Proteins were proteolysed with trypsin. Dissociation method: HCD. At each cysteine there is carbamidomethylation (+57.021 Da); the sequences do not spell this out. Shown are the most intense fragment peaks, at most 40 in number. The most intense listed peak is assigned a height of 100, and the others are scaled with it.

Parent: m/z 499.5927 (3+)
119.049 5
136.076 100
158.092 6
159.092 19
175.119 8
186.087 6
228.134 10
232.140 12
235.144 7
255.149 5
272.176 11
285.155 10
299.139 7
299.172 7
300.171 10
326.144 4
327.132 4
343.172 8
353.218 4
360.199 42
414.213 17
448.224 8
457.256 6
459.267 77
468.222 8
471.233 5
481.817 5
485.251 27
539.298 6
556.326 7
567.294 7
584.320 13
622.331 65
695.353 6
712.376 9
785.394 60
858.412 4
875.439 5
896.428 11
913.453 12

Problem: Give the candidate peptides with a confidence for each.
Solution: WLNAVQYYVQGR - 99%

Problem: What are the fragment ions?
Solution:
| m/z | ion |
|---|---|
| 136.076 | immonium Y |
| 459.267 | y4+ |
| 622.331 | y5+ |
| 785.394 | y6+ |
| 360.199 | y3+ |
| 485.251 | b4+ |
| 159.092 | immonium W |
| 414.213 | b3+ |
| 584.320 | b5+ |
| 913.453 | y7+ |
| 232.140 | y2+ |
| 272.176 | a2+ |
| 896.428 | y7-NH3+ |
| 300.171 | b2+ |
| 285.155 | int(NAV) |
| 228.134 | int(LN) |
| 712.376 | b6+ |
| 175.119 | y1+ |
| 343.172 | y3-NH3+ |
| 468.222 | b4-NH3+ |
| 299.139 | int(YY-CO) |
| 299.172 | int(LNA) |
| 567.294 | b5-NH3+ |
| 556.326 | a5+ |
| 158.092 | y1-NH3+ |
| 695.353 | b6-NH3+ |
| 186.087 | int(NA) |
| 457.256 | a4+ |
| 875.439 | b7+ |
| 858.412 | b7-NH3+ |
| 327.132 | int(YY) |

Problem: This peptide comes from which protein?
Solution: WD repeat-containing protein 35 (WDR35, Q9P2L0), residues 816 to 827.

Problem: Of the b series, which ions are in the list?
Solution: b2, b3, b4, b5, b6 and b7.

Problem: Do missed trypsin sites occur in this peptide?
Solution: No missed sites.